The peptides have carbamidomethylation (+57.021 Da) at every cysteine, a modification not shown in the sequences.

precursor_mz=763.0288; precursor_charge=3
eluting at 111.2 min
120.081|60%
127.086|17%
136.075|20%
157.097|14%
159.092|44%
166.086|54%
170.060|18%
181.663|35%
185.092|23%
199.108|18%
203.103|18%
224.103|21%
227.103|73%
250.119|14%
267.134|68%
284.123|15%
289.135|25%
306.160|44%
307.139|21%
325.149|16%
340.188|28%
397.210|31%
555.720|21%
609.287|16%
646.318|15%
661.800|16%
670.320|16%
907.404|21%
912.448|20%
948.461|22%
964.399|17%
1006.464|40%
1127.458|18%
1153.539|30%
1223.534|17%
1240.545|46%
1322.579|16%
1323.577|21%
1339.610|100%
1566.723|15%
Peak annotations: 166.086 y1+, 267.134 y2+, 609.287 y6+, 948.461 y9+, 964.399 b7+, 1127.458 b8+, 1240.545 b9+, 1339.610 b10+, 555.720 b8-NH3++, 1322.579 b10-NH3+, 661.800 b10-NH3++, 306.160 a2+, 157.097 internal PS-CO, 185.092 internal PS, 199.108 internal PE-CO, 203.103 internal TT, 227.103 internal PE, 340.188 internal PEI, 397.210 internal PEIG, 120.081 imm. F, 136.075 imm. Y, 159.092 imm. W, 1323.577 b10-NH3+ isotope
Sequence: WFDTNYHYLVPEIGPSTTF, good
PTMs: none
Elemental formula: C110H147N23O31
Mass error: +0.5 ppm
Explained intensity: 69%
Cleavages seen: 7 of 18
From protein: 5-methyltetrahydropteroyltriglutamate--homocysteine methyltransferase (metE, P9WK07)
Species: Mycobacterium tuberculosis
Observed mass: 2286.065 Da

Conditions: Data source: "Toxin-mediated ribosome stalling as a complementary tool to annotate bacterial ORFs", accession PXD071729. Sample organism: Mycobacterium tuberculosis H37Rv. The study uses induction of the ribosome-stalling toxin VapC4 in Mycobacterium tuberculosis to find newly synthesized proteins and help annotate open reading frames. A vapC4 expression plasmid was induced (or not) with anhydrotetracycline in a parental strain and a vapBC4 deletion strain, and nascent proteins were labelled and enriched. Proteolysis was carried out with trypsin. Which instrument? Orbitrap Eclipse.